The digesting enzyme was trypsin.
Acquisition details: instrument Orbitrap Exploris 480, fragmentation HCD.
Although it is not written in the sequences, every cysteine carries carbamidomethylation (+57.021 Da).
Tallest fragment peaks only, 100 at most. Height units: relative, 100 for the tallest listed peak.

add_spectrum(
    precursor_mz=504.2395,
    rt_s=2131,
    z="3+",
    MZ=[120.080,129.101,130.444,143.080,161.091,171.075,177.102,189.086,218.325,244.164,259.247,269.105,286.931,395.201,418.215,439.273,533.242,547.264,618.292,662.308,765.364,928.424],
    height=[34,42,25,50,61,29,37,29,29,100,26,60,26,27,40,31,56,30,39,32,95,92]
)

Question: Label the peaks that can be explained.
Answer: 418.22 [y_3 +GWR]; 547.26 [y_4 +E]; 618.29 [y_5 +A]; 765.36 [y_6 +F]; 928.42 [y_7 +Y]; 533.24 [y_8^2 +H]; 189.09 [b_2 +ST]; 171.08 [b_2-H2O]; 161.09 [a_2]; 395.20 [SGLH internal]; 120.08 [F immonium]

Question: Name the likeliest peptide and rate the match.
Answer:
#1 STSGLHYFAEGWR	0.99